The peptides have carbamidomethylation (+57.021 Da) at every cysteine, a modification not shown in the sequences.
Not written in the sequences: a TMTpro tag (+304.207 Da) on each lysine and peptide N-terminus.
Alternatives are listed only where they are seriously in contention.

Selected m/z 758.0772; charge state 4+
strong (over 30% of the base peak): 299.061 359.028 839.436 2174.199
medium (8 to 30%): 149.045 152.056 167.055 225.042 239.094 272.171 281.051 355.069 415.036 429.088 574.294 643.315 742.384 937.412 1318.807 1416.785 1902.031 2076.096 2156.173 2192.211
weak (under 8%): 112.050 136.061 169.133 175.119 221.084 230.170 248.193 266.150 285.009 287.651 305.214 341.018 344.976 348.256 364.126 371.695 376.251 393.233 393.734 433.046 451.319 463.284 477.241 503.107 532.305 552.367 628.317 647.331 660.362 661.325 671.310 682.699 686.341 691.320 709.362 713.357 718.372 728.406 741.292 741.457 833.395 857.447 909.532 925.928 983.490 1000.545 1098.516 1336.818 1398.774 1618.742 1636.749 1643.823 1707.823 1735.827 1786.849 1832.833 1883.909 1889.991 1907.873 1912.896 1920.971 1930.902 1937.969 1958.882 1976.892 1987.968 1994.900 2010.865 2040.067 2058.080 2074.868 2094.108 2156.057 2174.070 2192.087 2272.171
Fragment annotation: 175.12 y1; 287.65 y5^2; 305.21 whole tag; 348.26 a1; 364.13 int. PVS(ph); 371.70 y7-98^2; 376.25 b1; 463.28 b2; 477.24 y4; 532.31 b3-98; 574.29 y5; 643.32 y6-98; 647.33 b4-98; 691.32 b11-98^2; 741.29 y6; 742.38 y7-98; 833.40 b6-98; 839.44 y8-98; 925.93 b16-98^2; 937.41 y8; 983.49 y10-98; 1098.52 y11-98; 1636.75 b14-98; 1735.83 b15-98; 1907.87 b17-98; 1994.90 b18-98; 2074.87 b18-18
Peptide candidates: {"ASS(ph)DGEGTM(ox)SRPASVDGSPVS(ph)PSTNR": "90%"}
Elemental formula: C108[13C]7H192N34[15N]2O53P2S
Calculated monoisotopic mass: 3028.2807 Da
Error: -0.3 ppm
Bond coverage: 7 of 25
Protein: Insulin receptor substrate 1 (Irs1, P35569)
Residues whose order the peaks leave open: S3-S18, P19-V20, S23-N25

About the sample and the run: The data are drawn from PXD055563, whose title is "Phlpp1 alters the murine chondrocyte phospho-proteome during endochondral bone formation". Organism(s): Mus musculus. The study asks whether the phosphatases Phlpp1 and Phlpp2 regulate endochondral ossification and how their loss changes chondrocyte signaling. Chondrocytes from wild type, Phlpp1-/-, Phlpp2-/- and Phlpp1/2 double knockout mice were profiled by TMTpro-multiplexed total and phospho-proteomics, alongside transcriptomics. Conditions of this sample: material: chondrocytes; extract: phosphopeptide enriched (Fe-NTA); fraction: 02. Cleaved with trypsin. Run on Orbitrap Fusion Lumos.